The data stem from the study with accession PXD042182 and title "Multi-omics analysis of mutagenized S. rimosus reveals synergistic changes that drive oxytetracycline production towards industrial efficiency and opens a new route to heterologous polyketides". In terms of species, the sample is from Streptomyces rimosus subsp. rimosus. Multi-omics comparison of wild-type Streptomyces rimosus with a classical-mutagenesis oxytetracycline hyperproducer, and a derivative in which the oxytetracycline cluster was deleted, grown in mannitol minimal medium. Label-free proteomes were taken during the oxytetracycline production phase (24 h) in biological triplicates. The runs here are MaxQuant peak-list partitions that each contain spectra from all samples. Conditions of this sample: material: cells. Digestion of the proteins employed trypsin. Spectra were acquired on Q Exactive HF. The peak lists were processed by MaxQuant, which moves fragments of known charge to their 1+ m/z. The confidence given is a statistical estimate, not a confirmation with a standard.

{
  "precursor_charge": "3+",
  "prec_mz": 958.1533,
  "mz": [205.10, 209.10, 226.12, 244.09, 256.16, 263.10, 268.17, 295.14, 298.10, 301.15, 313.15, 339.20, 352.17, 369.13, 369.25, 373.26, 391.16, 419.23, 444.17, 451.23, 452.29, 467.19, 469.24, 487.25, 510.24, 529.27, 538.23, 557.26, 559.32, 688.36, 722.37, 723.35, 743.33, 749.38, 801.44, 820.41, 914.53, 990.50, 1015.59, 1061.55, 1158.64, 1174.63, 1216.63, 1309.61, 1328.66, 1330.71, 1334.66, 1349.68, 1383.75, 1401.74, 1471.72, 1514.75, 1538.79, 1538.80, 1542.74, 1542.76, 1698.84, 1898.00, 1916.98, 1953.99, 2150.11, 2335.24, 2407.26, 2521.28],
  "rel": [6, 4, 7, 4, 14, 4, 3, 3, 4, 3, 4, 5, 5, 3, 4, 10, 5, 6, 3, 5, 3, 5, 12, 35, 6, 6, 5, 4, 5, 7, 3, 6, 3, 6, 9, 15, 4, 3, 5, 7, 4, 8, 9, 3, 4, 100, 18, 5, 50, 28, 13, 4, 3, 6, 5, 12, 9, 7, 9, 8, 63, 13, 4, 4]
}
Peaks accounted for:
205.10  b2
209.10  internal-HA
244.09  internal-DAG
256.16  internal-AAI
263.10  internal-FD
268.17  internal-PVA
298.10  internal-C[Carbamidomethyl]H
339.20  internal-PVAA
352.17  b3
369.13  internal-C[Carbamidomethyl]HA
373.26  y3
391.16  internal-FDAG
451.23  b9-H2O^2
452.29  internal-PVAAI
467.19  b4
487.25  b10-NH3^2
510.24  a5
538.23  b5
559.32  y5
688.36  y6
723.35  b7
801.44  y7
820.41  b8
914.53  y8
990.50  b10
1015.59  y9
1061.55  b11
1174.63  b12
1216.63  y10-NH3
1330.71  y11
1334.66  b13
1349.68  b25^2
1383.75  y12-H2O
1401.74  y12
1471.72  b14
1514.75  a15
1538.80  y13
1542.74  b15
1698.84  y14
1953.99  y17
2150.11  y19
2335.24  y21
2521.28  y23
Candidate: GFFDAGKPVAAIC[Carbamidomethyl]HAPW[Dioxidation]TLIEADVVR (0.90)
Modified residues: carbamidomethylation on C13 and dioxidation on W17
Precursor mass error: +0.1 ppm
Share of listed intensity explained: 83%
Bonds covered: 20 of 25
Order taken from the database: G1-F2, G6-K7, P16-W17, A22-D23